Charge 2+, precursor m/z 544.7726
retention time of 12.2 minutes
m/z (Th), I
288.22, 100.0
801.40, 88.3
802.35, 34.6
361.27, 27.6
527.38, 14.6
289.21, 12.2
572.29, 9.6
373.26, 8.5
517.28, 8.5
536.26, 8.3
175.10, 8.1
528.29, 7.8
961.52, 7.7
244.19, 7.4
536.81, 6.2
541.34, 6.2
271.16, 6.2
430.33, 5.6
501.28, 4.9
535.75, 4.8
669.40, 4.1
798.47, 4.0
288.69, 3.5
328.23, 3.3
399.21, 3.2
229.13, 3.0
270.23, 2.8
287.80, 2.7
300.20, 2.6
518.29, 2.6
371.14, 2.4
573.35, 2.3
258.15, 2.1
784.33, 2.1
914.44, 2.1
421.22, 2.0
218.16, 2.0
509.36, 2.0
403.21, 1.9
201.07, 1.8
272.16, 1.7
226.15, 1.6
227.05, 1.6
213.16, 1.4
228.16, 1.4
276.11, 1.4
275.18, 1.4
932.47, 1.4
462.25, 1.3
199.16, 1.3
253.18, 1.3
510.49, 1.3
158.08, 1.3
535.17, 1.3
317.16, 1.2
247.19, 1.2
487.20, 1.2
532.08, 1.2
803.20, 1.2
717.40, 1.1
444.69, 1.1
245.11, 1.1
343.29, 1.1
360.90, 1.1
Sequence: RSVNDNDIR
Estimated confidence: 99%
Modifications: none; Formula: C42H73N17O17; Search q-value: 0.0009; Measured neutral mass: 1087.531 Da
Annotation:
ion	m/z
y1	175.10
b2	244.19
y2-H2O	270.23
y2-NH3	271.16
y2	288.22
y4	517.28
y4 13C	518.29
precursor-H2O++	535.75
b5	572.29
b5 13C	573.35
b6-NH3	669.40
b7-NH3	784.33
b7	801.40
b7 13C	802.35

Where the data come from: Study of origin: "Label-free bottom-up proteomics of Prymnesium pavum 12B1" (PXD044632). Organism of origin: Prymnesium parvum. Conditions of this sample: strain: 12B1; material: lyophilized cell pellet; extract: tryptic peptides (urea/SDS lysate). The enzyme used for digestion was trypsin. The instrument was Orbitrap Fusion, and the fragmentation method was CID. The fragment scans are low resolution (about ±0.5 m/z).